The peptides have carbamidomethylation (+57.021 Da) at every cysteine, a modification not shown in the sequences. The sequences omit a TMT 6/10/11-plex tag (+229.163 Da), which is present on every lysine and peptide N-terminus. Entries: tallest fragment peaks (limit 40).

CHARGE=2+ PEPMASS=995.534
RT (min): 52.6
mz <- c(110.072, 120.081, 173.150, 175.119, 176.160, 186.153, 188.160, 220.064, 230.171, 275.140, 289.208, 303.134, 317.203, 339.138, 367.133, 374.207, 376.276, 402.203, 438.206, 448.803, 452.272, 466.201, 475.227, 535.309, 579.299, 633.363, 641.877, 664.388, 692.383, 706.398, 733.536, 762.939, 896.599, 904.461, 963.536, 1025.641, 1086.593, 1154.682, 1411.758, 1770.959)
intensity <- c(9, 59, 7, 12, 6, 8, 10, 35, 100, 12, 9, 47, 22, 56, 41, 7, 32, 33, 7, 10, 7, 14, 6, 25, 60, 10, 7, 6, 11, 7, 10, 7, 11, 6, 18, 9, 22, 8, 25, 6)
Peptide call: GYELPDGQVITIGNER (low, 60%) / another sequence or form (low, 40%)
What each peak is:
230.171,cleaved tag
579.299,b3
1411.758,y13
1086.593,y10
175.119,y1
692.383,b4
904.461,b6
475.227,y4
664.388,a4

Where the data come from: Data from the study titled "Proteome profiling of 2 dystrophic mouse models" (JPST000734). Origin (species): Mus musculus. The sample: strain: C57BL/6 background; material: tibialis anterior muscle; health: mixed: healthy and Duchenne muscular dystrophy models; multiplexed genotypes: wild type, mdx, mdx52 (3 mice each); fraction: IEF fraction 37. Proteins were subjected to digestion with trypsin. Fragmentation: HCD; instrument: Q Exactive.